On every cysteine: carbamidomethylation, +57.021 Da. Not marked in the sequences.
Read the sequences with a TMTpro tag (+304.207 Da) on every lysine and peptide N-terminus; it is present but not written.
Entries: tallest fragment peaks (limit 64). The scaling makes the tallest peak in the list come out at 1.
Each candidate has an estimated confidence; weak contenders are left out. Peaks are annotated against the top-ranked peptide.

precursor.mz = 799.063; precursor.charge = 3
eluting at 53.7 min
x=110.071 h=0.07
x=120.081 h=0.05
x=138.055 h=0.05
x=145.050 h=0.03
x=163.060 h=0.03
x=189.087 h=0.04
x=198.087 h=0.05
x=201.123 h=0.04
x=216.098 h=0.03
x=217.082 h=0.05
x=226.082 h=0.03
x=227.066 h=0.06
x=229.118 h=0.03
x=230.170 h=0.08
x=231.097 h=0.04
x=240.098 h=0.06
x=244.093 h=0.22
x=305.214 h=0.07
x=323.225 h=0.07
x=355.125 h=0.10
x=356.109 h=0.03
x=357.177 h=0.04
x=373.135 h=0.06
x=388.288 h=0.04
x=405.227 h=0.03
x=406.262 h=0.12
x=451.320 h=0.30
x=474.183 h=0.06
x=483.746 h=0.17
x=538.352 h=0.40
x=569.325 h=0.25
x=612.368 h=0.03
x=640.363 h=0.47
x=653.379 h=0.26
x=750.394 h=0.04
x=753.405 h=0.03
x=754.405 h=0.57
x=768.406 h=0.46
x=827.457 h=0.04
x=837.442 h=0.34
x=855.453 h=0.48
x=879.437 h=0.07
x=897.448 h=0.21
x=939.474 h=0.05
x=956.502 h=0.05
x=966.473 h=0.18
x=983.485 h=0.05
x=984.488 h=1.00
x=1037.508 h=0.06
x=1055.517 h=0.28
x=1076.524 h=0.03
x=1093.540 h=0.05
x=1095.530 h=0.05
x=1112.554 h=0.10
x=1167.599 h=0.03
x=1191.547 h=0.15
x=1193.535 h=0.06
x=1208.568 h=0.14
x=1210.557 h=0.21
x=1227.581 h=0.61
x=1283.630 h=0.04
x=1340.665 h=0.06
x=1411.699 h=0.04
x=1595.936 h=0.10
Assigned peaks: b6 at 984.488, b8 at 1227.581, b4 at 754.405, b5 at 855.453, b3 at 640.363, y4 at 768.406, y2 at 538.352, b5-H2O at 837.442, y1 at 451.320, y7 at 1055.517, y3 at 653.379, b2 at 569.325, QD internal at 244.093, b8-NH3 at 1210.557, y5 at 897.448, b1 at 406.262, b7 at 1112.554, EQD-H2O internal at 355.125, whole tag at 305.214, y5-H2O at 879.437, TEQD internal at 474.183, b9 at 1340.665, y7-H2O at 1037.508, EQD internal at 373.135, b7-NH3 at 1095.530, SE internal at 217.082, a6 at 956.502, NT-H2O internal at 198.087, TE internal at 231.097, b10 at 1411.699, QDL internal at 357.177, y4-H2O at 750.394, SE-CO internal at 189.087, a5 at 827.457, DL-CO internal at 201.123, y9 at 1283.630, DL internal at 229.118, a3 at 612.368, NT internal at 216.098
Rank 1: TYANTEQDLASEDDSK
Confidence: very strong
Other contenders: none
Formula: C88[13C]14H161N21[15N]4O40; Share of listed intensity explained: 81%; Backbone bonds with an ion: 15 of 15; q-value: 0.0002; Order taken from the database: none

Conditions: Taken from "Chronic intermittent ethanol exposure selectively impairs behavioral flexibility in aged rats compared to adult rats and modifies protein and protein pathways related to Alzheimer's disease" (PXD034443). Source organism: Rattus norvegicus. The sample: material: hippocampus; time: young adult (8 weeks old at start); tmt mix: ethanol gavage and water gavage rats; fraction: 10. The protease used was trypsin. Instrument: Q Exactive HF.